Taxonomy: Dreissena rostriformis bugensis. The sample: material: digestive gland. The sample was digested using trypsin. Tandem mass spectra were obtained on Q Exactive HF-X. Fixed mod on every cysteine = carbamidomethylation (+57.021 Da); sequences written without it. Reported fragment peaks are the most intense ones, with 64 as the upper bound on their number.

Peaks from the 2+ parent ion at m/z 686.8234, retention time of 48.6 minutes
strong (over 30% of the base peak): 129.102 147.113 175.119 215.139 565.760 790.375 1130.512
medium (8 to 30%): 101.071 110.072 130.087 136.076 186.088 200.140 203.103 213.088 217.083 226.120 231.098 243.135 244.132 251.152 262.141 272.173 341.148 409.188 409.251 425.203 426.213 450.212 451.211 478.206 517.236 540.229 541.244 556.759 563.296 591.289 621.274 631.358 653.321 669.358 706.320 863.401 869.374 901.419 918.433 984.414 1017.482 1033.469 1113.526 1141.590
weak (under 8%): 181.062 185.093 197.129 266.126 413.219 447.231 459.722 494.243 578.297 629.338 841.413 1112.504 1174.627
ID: LEPDQHIDYDK - 0.99
Calculated mass: 1371.6307 Da; Mass error: +1.2 ppm; Share of listed intensity explained: 71%; Bonds covered: 9 of 10; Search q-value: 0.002; Peptide ends: one end was not made by the enzyme
Assigned peaks: [(565.760, "y9++"), (129.102, "y1-H2O"), (215.139, "a2"), (1130.512, "y9"), (147.113, "y1"), (790.375, "y6"), (540.229, "y4"), (243.135, "b2"), (425.203, "y3"), (621.274, "y10-H2O++"), (478.206, "int. PDQH"), (653.321, "y5"), (213.088, "int. PD"), (110.072, "H immonium"), (706.320, "int. PDQHID"), (262.141, "y2"), (341.148, "int. PDQ"), (591.289, "int. PDQHI"), (130.087, "y1-NH3"), (1033.469, "y8"), (901.419, "y7-NH3"), (136.076, "Y immonium"), (451.211, "y7-NH3++"), (918.433, "y7"), (517.236, "y8++"), (244.132, "y2-H2O"), (556.759, "y9-H2O++"), (251.152, "int. HI"), (101.071, "Q immonium"), (185.093, "int. PD-CO"), (459.722, "y7++"), (266.126, "int. QH"), (1112.504, "y9-H2O")]